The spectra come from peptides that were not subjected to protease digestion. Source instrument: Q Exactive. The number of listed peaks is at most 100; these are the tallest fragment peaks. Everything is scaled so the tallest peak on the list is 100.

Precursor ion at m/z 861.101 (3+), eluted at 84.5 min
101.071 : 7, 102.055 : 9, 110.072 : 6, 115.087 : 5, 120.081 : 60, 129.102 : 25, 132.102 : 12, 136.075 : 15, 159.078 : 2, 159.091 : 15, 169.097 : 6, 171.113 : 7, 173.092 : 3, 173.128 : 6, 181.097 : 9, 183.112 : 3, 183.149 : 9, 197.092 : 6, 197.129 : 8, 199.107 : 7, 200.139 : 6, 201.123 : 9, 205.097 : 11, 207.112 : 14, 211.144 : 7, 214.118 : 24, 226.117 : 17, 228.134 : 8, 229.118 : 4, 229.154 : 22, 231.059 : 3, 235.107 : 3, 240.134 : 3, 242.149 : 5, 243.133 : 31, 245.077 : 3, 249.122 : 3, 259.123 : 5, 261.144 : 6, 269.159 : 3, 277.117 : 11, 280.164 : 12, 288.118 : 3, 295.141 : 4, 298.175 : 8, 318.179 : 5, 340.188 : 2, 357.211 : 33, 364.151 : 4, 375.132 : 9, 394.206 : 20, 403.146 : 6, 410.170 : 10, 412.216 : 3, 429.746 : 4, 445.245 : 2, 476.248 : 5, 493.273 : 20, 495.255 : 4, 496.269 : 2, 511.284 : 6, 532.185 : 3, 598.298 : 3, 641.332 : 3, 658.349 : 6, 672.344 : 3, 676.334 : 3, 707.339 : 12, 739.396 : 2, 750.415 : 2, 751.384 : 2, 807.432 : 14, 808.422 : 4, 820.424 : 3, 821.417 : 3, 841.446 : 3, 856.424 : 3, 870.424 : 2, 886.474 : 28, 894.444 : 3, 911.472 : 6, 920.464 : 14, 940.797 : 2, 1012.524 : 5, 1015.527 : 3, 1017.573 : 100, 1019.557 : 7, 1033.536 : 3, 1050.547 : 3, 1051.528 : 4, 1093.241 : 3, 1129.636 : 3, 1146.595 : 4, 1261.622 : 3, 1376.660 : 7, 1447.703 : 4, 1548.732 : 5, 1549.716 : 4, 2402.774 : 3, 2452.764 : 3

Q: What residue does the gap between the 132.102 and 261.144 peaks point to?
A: Observed difference: 129.042. Matching residue: glutamate (E). Residue mass: 129.043.

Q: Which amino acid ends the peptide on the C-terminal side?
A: Leucine or isoleucine (L/I)

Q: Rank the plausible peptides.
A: VNPTVFFDITADDEPLGRVSFEL, 0.99

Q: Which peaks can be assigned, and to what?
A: 132.102 y1, 261.144 y2, 750.415 y6, 807.432 y7, 1017.573 y9, 1146.595 y10, 1261.622 y11, 1376.660 y12, 1447.703 y13, 1548.732 y14, 214.118 b2, 412.216 b4, 511.284 b5, 658.349 b6, 920.464 b8, 1033.536 b9, 243.133 y2-H2O, 197.092 b2-NH3, 394.206 b4-H2O, 493.273 b5-H2O, 641.332 b6-NH3, 1015.527 b9-H2O, 171.113 int. LG, 173.092 int. TA, 173.128 int. TV-CO, 181.097 int. PT-H2O, 183.112 int. TV-H2O, 183.149 int. PL-CO, 199.107 int. PT, 201.123 int. TV, 207.112 int. SF-CO, 211.144 int. PL, 229.118 int. DI, 231.059 int. DD, 235.107 int. SF, 245.077 int. DE, 249.122 int. FE-CO, 277.117 int. FE, 280.164 int. PTV-H2O, 288.118 int. TAD, 295.141 int. FF, 298.175 int. PTV, 340.188 int. EPL, 364.151 int. SFE, 403.146 int. TADD, 410.170 int. FFD, 445.245 int. PTVF, 495.255 int. TVFF, 707.339 int. PTVFFD, 102.055 imm. E, 120.081 imm. F

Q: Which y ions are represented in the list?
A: y1, y2, y6, y7, y9, y10, y11, y12, y13 and y14.

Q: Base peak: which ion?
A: For m/z 1017.573, the assignment is y9: the last 9 residues (PLGRVSFEL), charge 1+.

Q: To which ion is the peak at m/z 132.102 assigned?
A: The ion at m/z 132.102 is y1, corresponding to the last residue (L), charge 1+.